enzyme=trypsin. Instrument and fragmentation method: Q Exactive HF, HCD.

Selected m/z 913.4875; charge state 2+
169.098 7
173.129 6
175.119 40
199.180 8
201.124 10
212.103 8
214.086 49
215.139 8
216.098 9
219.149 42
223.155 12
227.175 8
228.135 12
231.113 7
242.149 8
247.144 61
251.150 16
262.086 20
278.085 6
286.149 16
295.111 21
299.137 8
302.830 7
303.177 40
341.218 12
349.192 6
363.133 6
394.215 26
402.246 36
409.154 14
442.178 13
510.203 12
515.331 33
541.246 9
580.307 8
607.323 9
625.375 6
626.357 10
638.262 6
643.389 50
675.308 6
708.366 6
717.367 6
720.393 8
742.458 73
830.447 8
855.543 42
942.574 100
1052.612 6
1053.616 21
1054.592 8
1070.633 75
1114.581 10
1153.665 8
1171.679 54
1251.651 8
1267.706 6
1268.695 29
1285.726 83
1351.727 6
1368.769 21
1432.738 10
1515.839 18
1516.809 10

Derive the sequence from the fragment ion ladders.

Taking the precursor at m/z 913.4875 with its charge of 2+, we get a neutral mass of 1824.960 Da.

Reading from the C-terminal end, the y series starts at water plus a proton (19.018):
y1 175.119: +156.101 = R
y2 303.177: +128.058 = Q
y3 402.246: +99.069 = V
y4 515.331: +113.085 = L/I
y5 643.389: +128.058 = Q
y6 742.458: +99.069 = V
y7 855.543: +113.085 = L/I
y8 942.574: +87.031 = S
y9 1070.633: +128.059 = Q
y10 1171.679: +101.046 = T
y11 1285.726: +114.047 = N
Remaining mass between the last y ion and MH+: 540.24 = an unresolved gap

b ladder from the N-terminus, baseline proton = 1.007:
b2 247.144: +246.137 = maybe F + V; order not shown
b3 394.215: +147.071 = F
b4 541.246: +147.031 = M(+15.99)

Partial sequence: {246.137}FM[Oxidation]NTQSLVQLVQR. I and L are not distinguished.

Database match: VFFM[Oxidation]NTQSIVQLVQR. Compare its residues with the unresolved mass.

- VF: calculated 246.137, observed 246.137
Total: 1824.956 Da calculated, 1824.960 Da from the precursor.

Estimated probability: 0.99
Peak labels:
* 173.129 = internal SI-28
* 175.119 = y1
* 201.124 = internal SI
* 216.098 = internal NT
* 219.149 = a2
* 228.135 = internal VQ
* 242.149 = internal QL
* 247.144 = b2
* 262.086 = internal M[Oxidation]N
* 286.149 = y2-17
* 295.111 = internal FM[Oxidation]
* 303.177 = y2
* 341.218 = internal IVQ
* 363.133 = internal M[Oxidation]NT
* 394.215 = b3
* 402.246 = y3
* 409.154 = internal FM[Oxidation]N
* 442.178 = internal FFM[Oxidation]
* 510.203 = internal FM[Oxidation]NT
* 515.331 = y4
* 541.246 = b4
* 626.357 = y5-17
* 638.262 = b5-17
* 643.389 = y5
* 708.366 = y12-17^2
* 742.458 = y6
* 855.543 = y7
* 942.574 = y8
* 1053.616 = y9-17
* 1070.633 = y9
* 1153.665 = y10-18
* 1171.679 = y10
* 1267.706 = y11-18
* 1268.695 = y11-17
* 1285.726 = y11
* 1368.769 = y12-64
* 1515.839 = y13-64